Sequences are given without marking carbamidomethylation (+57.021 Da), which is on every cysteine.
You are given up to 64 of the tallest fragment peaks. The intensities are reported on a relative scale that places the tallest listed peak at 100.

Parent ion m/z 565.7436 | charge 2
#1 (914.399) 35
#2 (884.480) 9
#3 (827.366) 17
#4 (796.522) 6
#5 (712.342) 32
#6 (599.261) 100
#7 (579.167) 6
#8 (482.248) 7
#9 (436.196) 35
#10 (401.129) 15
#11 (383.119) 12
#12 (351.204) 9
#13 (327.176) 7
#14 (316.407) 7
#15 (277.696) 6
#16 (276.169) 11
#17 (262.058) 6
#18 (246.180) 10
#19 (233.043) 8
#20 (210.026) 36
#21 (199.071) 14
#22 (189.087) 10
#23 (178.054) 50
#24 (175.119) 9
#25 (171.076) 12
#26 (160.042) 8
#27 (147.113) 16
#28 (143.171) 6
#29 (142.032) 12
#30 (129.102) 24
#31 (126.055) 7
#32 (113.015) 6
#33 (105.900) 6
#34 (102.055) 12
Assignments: 102.055 = a1, 175.119 = y1, 189.087 = a2, 199.071 = b2-18, 276.169 = y2, 401.129 = b4-18, 436.196 = y3, 599.261 = y4, 712.342 = y5, 827.366 = y6, 914.399 = y7
Proposed sequence: ESSDIYCTR
Certainty: 99%
Next best: none in contention
Chemical formula: C45H71N13O19S
Calculated mass: 1129.4710 Da
Precursor mass error: +1.5 ppm

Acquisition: Digestion protease: trypsin. Fragmentation by HCD; spectra measured on Q Exactive.